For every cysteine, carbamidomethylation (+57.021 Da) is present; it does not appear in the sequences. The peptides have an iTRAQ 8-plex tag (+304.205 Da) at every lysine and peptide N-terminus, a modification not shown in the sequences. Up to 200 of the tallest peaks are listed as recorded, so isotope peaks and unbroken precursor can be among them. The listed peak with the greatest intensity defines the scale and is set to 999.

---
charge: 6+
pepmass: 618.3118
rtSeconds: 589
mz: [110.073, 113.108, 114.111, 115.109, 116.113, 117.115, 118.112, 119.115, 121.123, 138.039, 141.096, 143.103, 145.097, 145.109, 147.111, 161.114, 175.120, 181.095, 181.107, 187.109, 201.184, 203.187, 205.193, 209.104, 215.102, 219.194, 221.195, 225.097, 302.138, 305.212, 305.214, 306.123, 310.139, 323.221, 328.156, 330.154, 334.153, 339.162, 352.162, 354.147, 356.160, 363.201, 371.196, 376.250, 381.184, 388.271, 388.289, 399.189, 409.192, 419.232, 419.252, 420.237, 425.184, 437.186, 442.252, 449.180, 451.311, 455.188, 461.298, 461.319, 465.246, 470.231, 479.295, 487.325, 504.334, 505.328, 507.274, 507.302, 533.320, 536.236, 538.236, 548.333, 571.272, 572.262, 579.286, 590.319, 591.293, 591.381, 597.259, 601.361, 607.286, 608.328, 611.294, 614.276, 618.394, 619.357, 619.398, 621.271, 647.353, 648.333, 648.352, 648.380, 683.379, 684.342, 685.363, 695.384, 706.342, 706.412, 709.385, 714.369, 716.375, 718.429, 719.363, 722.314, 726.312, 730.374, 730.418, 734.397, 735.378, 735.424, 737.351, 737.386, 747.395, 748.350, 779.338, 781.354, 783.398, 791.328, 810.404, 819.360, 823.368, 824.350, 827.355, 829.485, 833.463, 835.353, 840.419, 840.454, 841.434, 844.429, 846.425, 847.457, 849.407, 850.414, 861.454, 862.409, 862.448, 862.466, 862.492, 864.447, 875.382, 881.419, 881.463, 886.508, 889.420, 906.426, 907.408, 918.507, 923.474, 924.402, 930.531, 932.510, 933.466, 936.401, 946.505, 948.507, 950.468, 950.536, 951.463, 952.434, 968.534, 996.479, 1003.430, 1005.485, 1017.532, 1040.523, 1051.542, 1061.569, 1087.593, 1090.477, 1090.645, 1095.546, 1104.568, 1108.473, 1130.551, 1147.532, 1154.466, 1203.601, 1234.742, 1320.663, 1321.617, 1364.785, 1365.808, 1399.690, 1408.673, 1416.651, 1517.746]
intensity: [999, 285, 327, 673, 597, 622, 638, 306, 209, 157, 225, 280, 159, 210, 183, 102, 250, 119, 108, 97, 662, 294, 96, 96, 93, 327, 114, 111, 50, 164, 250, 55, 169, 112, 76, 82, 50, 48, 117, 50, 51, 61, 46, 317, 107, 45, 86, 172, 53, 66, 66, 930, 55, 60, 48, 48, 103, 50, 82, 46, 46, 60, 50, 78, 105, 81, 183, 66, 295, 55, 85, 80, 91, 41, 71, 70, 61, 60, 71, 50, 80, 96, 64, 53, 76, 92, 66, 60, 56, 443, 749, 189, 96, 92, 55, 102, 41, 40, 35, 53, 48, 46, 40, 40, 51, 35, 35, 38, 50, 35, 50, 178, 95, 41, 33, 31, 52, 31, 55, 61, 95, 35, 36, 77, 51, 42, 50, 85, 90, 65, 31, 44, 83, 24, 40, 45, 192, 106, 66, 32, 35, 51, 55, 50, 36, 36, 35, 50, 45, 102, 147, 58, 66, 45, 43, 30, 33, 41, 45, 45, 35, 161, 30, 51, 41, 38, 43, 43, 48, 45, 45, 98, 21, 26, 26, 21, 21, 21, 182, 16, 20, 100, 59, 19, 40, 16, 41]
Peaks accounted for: H immonium = 110.073 | b1 = 420.237 | b3 = 648.352 | reporter = 115.109 | reporter = 118.112 | reporter = 117.115 | reporter = 116.113 | reporter = 114.111 | reporter = 119.115 | b2 = 533.320 | reporter = 113.108 | reporter = 121.123 | b5 = 862.448 | internal PTEA = 399.189 | cleaved tag = 305.212 | y6 = 996.479 | internal HVD = 352.162 | y3 = 695.384 | y7 = 1095.546 | a2 = 505.328 | internal PTEAAH = 607.286 | b6 = 933.466 | b5-H2O = 844.429 | b7 = 1365.808 | y4 = 810.404 | y5 = 881.463 | internal HSET = 455.188 | y18^3+ = 748.350 | y11 = 1517.746 | internal DADK = 734.397 | y10-NH3 = 1399.690
Putative IDs:
#1 DLDVDAKPTEAAHSETPSHVDADKDE - good, 90%
PTMs: only the fixed ones | Molecular formula: C136[13C]21H250N41[15N]3O58 | Monoisotopic mass: 3703.8581 Da | Intensity explained: 39% | Taxon: Arachis hypogaea

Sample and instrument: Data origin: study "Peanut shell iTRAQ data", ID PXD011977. Sample species: Arachis hypogaea. The sample: run type: fraction series; material: shell; extract: high-pH reversed-phase peptide fraction; itraq channels: mixed treatment conditions. Peptides were generated by digestion with trypsin. Measured on TripleTOF 5600.